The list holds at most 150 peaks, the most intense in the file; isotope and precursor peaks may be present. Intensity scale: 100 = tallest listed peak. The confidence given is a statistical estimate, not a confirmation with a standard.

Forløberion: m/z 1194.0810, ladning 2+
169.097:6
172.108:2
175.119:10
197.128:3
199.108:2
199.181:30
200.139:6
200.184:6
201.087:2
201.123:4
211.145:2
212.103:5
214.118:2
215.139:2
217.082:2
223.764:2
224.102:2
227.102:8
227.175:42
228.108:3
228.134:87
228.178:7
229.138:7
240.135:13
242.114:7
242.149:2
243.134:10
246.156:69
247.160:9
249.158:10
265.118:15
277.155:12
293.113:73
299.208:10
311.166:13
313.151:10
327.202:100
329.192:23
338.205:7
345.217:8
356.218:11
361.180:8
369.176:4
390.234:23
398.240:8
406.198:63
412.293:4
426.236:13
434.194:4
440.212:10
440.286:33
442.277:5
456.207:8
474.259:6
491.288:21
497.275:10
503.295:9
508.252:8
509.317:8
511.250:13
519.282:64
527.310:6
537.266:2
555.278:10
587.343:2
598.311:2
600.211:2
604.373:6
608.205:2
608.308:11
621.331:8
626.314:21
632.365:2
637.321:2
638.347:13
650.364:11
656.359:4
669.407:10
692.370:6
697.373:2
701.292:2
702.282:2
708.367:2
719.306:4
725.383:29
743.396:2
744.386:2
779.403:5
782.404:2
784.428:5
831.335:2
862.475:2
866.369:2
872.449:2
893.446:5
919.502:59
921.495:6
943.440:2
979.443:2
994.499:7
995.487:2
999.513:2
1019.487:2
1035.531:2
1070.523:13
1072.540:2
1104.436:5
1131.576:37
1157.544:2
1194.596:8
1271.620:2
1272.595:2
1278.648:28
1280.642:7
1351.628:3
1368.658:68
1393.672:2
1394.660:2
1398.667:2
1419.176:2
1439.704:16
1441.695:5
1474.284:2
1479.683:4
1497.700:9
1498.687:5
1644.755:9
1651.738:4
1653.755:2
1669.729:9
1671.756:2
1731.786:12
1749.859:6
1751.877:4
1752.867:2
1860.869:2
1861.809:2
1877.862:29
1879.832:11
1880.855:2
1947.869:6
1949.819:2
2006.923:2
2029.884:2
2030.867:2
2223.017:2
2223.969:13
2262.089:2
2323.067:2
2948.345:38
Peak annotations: 200.139 a2; 228.134 b2; 229.138 b2 M+1; 299.208 a3; 327.202 b3; 412.293 a4; 440.286 b4; 503.295 y4; 509.317 b5-H2O; 527.310 b5; 638.347 b6-H2O; 650.364 y5; 656.359 b6; 725.383 b7-H2O; 743.396 b7; 779.403 y6; 872.449 b8-H2O; 893.446 y7; 994.499 y8; 1019.487 b9; 1157.544 y9; 1271.620 y10; 1351.628 y11-NH3; 1368.658 y11; 1393.672 b12; 1479.683 y12-H2O; 1497.700 y12; 1644.755 y13; 1731.786 y14; 1860.869 y15; 1947.869 y16; 2223.017 b19-H2O
Top candidate: [+57.0215]-LGVLSESFEPNYTNEFLGWK
Probability: 75%

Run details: The sample originates from Verticillium dahliae JR2. Experimental condition: strain: JR2; material: mycelium; medium: potato dextrose medium; time: 5 days growth; extract: GFP-Trap pull-down eluate. The protease used was trypsin. Instrument | Q Exactive HF. Note that fragments of known charge are reported as if singly charged.